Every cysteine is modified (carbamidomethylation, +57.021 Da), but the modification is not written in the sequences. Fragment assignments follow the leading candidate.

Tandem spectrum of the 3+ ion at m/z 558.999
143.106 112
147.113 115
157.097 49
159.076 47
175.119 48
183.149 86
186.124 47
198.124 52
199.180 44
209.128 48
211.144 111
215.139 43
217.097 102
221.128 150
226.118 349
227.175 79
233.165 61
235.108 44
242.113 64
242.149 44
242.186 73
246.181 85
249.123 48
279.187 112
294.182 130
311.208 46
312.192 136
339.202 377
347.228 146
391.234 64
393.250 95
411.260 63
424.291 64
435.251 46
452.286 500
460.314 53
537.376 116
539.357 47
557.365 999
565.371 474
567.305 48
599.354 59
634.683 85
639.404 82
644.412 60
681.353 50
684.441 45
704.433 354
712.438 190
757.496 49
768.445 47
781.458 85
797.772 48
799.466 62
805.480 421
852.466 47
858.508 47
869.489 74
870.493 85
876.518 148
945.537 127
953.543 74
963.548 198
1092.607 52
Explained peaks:
y(1)	147.113
SA internal	159.076
PL-CO internal	183.149
a(2)	198.124
IL-CO internal	199.180
PL internal	211.144
LT internal	215.139
FS-H2O internal	217.097
TF-CO internal	221.128
b(2)	226.118
IL internal	227.175
FS internal	235.108
QI internal	242.149
y(2)	246.181
TF internal	249.123
y(5)++	279.187
PLT-H2O internal	294.182
a(3)	311.208
PLT internal	312.192
b(3)	339.202
y(3)	347.228
PLTV internal	411.260
a(4)	424.291
b(4)	452.286
y(4)	460.314
a(5)	537.376
y(5)-H2O	539.357
y(5)	557.365
b(5)	565.371
a(6)	684.441
y(6)	704.433
b(6)	712.438
b(7)-H2O	781.458
b(7)	799.466
y(7)	805.480
y(8)-H2O	858.508
y(8)	876.518
y(9)-H2O	945.537
b(9)-H2O	953.543
y(9)	963.548
y(10)-H2O	1092.607
Top candidate: PQILLFSATFPLTVK (0.99)
Molecular formula: C82H131N17O20
Calculated monoisotopic mass: 1673.9756 Da
Explained intensity: 82%
Backbone bonds with an ion: 13 of 14
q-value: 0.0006
Protein: ATP-dependent RNA helicase me31b (me31B, P23128)
Observed mass: 1673.975 Da
Specificity: one end was not made by the enzyme

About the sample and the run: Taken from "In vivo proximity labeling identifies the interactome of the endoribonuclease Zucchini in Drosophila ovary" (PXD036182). Organism: Drosophila melanogaster. Sample details: material: ovary; genotype: transgenic Zucchini-TurboID; treatment: bait: Zucchini-TurboID; extract: streptavidin-enriched biotinylated peptides. The digesting enzyme was trypsin. How were the spectra acquired? On Orbitrap Eclipse, using HCD.